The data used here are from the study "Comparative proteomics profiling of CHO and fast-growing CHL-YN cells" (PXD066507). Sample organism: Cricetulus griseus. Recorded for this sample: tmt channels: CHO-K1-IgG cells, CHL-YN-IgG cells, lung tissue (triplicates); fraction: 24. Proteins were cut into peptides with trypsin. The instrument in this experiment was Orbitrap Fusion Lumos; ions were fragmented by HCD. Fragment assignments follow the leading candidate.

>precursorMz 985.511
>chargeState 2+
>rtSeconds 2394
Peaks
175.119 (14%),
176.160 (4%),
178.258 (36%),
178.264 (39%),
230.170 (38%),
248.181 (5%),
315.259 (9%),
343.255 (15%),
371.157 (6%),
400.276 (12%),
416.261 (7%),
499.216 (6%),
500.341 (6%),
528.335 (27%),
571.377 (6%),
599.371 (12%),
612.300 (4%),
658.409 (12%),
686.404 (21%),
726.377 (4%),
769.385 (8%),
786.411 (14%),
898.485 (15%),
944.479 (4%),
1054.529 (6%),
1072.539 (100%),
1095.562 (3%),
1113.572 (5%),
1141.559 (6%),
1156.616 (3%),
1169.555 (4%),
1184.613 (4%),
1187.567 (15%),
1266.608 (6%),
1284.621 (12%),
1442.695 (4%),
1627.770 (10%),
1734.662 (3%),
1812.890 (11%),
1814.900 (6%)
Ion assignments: y1+ 175.119 | y3+ 416.261 | y7+ 786.411 | y9+ 944.479 | y11+ 1072.539 | y12+ 1187.567 | y13+ 1284.621 | y15+ 1442.695 | y17+ 1627.770 | b1+ 343.255 | b2+ 400.276 | b3+ 528.335 | b4+ 599.371 | b5+ 686.404 | b7+ 898.485 | b10+ 1113.572 | b11+ 1184.613 | y7-NH3+ 769.385 | y11-H2O+ 1054.529 | y12-H2O+ 1169.555 | y13-H2O+ 1266.608 | b10-H2O+ 1095.562 | a1+ 315.259 | a3+ 500.341 | a4+ 571.377 | a5+ 658.409 | a11+ 1156.616 | int. ASPD 371.157 | int. PSGEQ 499.216 | int. PSGEQL 612.300 | whole tag 230.170
Best match: (+229.16)-IGQASPDGASAPSGEQLR
ID confidence: 99%
PTMs: a TMT 6/10/11-plex tag on the N-terminus
Molecular formula: C79[13C]4H137N24[15N]O30
Matched intensity: 78%
Backbone bonds with an ion: 12 of 17
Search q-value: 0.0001
Measured neutral mass: 1969.007 Da
Residues whose order the peaks leave open: G8-A9, P12-E15, Q16-L17